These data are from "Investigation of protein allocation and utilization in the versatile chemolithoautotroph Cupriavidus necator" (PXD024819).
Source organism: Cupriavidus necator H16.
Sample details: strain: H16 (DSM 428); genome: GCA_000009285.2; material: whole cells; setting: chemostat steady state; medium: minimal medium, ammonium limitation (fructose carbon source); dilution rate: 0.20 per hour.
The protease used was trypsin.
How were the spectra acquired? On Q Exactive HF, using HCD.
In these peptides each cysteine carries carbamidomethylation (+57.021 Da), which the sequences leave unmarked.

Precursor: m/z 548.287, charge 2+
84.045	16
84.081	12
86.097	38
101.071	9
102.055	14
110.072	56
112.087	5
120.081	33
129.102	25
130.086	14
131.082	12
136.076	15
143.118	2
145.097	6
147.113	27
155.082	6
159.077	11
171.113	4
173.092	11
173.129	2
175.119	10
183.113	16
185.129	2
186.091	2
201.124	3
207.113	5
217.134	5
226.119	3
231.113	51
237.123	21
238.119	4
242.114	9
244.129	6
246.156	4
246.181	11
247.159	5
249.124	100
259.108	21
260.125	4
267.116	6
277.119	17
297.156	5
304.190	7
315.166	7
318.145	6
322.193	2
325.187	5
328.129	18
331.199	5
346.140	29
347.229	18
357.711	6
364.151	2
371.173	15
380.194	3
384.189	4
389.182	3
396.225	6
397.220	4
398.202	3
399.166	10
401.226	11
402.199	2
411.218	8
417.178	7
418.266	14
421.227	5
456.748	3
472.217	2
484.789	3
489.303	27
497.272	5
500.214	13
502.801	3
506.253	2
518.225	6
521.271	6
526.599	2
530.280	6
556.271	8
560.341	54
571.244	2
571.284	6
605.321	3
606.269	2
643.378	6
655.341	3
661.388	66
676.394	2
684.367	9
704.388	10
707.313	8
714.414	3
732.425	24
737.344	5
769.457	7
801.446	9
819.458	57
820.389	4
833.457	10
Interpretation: EFSATAAATVK, 99%
PTMs: none
Molecular formula: C48H78N12O17
Explained intensity: 61%
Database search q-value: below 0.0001
Order not shown by the fragments: E1-F2
Matched peaks:
y1	147.113
y2	246.181
y3	347.229
y4	418.266
y5	489.303
y6	560.341
y7	661.388
y7++	331.199
y8	732.425
y9	819.458
b2	277.119
b3	364.151
y1-H2O	129.102
y1-NH3	130.086
y7-H2O	643.378
y7-H2O++	322.193
y8-H2O	714.414
y8-H2O++	357.711
y9-H2O	801.446
y9-H2O++	401.226
b2-H2O	259.108
b3-H2O	346.140
b4-H2O	417.178
b5-H2O	518.225
a1	102.055
a2	249.124
int SA-CO	131.082
int AT-CO	145.097
int AT-H2O	155.082
int SA	159.077
int AT	173.092
int TV-CO	173.129
int TV-H2O	183.113
int TV	201.124
int ATA-H2O	226.119
int SAT-H2O	242.114
int ATA	244.129
int SAT	260.125
int ATAA	315.166
imm. E-H2O	84.045
imm. K-NH3	84.081
imm. F	120.081